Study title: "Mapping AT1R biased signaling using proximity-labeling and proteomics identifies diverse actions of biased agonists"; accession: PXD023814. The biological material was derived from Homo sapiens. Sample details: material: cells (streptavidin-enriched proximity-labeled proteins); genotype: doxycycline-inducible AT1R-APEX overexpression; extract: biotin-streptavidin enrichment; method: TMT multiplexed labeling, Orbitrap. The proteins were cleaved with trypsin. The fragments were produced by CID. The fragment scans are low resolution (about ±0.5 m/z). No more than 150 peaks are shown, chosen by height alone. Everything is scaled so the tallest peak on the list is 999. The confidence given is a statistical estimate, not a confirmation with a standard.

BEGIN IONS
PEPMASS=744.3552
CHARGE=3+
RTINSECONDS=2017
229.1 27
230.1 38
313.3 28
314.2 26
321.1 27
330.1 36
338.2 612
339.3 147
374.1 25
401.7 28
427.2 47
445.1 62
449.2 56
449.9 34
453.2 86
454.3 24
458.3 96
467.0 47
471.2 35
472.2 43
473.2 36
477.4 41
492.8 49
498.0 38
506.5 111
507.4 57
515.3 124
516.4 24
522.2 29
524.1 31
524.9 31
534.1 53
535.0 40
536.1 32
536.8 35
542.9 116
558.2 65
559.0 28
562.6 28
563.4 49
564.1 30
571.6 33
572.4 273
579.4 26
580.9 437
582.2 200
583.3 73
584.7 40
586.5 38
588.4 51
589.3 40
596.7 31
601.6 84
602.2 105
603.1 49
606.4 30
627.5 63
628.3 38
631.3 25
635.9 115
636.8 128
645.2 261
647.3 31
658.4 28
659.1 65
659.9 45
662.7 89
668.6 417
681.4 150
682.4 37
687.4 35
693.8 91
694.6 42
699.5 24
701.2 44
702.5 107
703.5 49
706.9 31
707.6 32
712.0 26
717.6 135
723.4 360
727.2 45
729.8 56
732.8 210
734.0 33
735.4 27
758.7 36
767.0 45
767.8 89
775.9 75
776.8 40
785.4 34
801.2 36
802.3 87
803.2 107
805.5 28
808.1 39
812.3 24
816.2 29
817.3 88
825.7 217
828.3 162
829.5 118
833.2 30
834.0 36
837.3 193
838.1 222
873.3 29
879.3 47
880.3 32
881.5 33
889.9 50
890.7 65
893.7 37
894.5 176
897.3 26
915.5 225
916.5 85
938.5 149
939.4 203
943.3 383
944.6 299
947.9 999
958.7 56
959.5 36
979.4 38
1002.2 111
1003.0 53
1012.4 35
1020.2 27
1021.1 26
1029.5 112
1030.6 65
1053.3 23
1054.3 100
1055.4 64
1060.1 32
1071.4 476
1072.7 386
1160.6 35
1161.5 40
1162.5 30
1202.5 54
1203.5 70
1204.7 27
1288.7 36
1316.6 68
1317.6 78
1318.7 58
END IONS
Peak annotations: y2+ +YR 338.2 | y3+ +D 453.2 | y4+ +E 582.2 | y5+ +V 681.4 | y6+ +M(ox) 828.3 | y7+ +D 943.3 | y8+ +Q 1071.4 | y9+ +M 1202.5 | y9++ 601.6 | y11++ +K(tmt)N 837.3 | y14++ +SEL 1002.2 | y14+++ 668.6 | b2+ +LD 229.1 | b4+ +SE 445.1 | b5+ +L 558.2 | b6+ +K(tmt) 915.5 | b6++ 458.3 | b7++ +N 515.3 | b8+ +M 1160.6 | b8++ 580.9 | b9++ +Q 645.2 | b10++ +D 702.5 | b12++ +M(ox)V 825.7 | b14++ +ED 947.9 | b9-H2O++ 635.9 | b14-H2O++ 938.5 | b10-NH3++ or b10-H2O++ 693.8 | b7+ or b15++ 1029.5 | y3+ M+1 454.3 | b5+ M+1 559.0 | y4+ M+1 583.3 | y5+ M+1 682.4 | b6+ M+1 916.5
Call: LDSELK(tmt)NMQDM(ox)VEDYR (high)
Modifications: a TMT 6/10/11-plex tag on K6 and oxidation on M11
Precursor error: -0.5 ppm
Share of listed intensity explained: 46%
Bond coverage: 12 of 15
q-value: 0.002
Protein: Keratin, type II cytoskeletal 1 (KRT1, P04264)
Residues: 252-267
Species: Homo sapiens
Neutral mass: 2230.044 Da